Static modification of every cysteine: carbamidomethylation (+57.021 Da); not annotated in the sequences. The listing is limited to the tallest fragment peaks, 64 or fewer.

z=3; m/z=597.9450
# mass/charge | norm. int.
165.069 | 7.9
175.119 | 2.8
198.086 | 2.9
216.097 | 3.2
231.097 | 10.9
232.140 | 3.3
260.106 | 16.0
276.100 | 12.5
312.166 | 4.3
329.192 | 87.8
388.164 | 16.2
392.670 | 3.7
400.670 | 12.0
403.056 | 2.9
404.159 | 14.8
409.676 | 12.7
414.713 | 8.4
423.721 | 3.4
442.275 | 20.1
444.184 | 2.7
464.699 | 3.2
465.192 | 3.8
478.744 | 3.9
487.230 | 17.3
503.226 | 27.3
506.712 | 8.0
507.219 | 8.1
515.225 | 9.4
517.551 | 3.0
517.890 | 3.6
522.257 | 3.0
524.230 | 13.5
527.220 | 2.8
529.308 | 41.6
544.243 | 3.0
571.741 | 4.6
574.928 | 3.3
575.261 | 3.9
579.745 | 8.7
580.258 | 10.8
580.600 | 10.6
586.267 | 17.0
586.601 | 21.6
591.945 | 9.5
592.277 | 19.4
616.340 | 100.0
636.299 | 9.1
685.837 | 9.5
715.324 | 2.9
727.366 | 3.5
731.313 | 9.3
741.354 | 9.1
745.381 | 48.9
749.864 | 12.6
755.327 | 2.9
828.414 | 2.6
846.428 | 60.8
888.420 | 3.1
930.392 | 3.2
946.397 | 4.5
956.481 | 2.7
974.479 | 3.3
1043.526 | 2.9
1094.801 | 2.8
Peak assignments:
m/z 175.12: y1
m/z 232.14: y2
m/z 329.19: y3
m/z 442.28: y4
m/z 529.31: y5
m/z 616.34: y6
m/z 745.38: y7
m/z 846.43: y8
m/z 423.72: y8^2
m/z 974.48: y9
m/z 276.10: b2
m/z 404.16: b3
m/z 503.23: b4
m/z 731.31: b7
m/z 946.40: b9
m/z 312.17: y3-17
m/z 727.37: y7-18
m/z 828.41: y8-18
m/z 414.71: y8-18^2
m/z 956.48: y9-18
m/z 478.74: y9-18^2
m/z 522.26: y10-18^2
m/z 636.30: y13-18^2
m/z 685.84: y14-18^2
m/z 749.86: y15-18^2
m/z 591.95: p-18^3
m/z 198.09: internal-SQ-18
m/z 216.10: internal-SQ
m/z 231.10: internal-TE
m/z 592.28: p-18^3+i
Shortlist:
1) M[+15.9949]QQVGGNSQTESSLPGR, probability 0.99
Formula: C70H118N24O29S | Precursor error: -4.8 ppm | Bonds covered: 13 of 16 | Protein's organism: Homo sapiens | Stretches of unproven order: M1-Q2, G5-N7

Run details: Species of origin: Homo sapiens. Protease used: trypsin. Ion dissociation was performed by HCD.